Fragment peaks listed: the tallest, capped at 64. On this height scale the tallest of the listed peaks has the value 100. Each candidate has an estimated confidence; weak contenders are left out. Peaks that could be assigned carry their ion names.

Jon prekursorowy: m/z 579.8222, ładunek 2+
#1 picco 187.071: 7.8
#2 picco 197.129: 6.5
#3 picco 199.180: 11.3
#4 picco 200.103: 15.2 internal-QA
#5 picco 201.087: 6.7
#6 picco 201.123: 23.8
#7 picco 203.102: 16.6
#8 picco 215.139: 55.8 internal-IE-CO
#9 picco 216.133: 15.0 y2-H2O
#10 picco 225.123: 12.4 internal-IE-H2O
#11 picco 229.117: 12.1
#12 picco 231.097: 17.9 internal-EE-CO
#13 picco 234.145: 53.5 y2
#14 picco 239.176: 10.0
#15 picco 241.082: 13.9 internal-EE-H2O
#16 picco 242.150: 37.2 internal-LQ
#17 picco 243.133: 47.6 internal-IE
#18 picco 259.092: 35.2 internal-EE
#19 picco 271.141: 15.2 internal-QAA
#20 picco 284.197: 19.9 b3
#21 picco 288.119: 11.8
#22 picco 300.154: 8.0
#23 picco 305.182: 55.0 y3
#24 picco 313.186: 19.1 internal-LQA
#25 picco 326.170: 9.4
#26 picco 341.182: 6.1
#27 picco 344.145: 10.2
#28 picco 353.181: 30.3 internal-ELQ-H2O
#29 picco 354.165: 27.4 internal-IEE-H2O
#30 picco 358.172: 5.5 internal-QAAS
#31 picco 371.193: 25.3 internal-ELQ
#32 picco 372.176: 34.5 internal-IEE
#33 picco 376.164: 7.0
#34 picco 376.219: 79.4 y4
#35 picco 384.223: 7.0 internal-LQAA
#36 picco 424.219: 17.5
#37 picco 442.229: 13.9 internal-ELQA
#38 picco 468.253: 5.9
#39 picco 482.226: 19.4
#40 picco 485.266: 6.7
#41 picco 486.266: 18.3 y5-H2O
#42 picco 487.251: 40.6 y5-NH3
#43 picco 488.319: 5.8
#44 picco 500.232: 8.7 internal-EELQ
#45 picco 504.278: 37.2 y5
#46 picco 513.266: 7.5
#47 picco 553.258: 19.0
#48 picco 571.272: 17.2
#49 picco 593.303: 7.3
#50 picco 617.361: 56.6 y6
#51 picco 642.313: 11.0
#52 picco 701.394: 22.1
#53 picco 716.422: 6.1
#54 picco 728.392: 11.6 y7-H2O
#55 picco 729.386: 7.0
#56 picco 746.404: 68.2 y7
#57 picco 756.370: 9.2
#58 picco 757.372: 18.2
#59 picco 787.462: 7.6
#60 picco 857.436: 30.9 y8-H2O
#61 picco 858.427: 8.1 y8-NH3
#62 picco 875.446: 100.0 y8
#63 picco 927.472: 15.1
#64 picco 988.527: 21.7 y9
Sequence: GLIEELQAASK - almost certain
Modified residues: none | Error: +0.6 ppm | Matched intensity: 75% | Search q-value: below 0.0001 | Protein: Cilia- and flagella-associated protein 91 (LMXM_32_2220, E9B461) | Position in protein: 546-556 | Precursor neutral mass: 1157.630 Da | Stretches of unproven order: G1-L2, S10-K11

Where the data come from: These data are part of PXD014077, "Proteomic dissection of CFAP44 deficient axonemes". This sample is of Leishmania mexicana MHOM/GT/2001/U1103 origin. Experimental condition: strain: MHOM/GT/2001/U1103 Cas9 T7; material: flagellar skeletons (axonemes) of promastigotes; genotype: parental (Cas9 T7); extract: detergent- and salt-insoluble flagellar skeleton fraction. The digestion used trypsin. Run on Q Exactive, fragmented with HCD.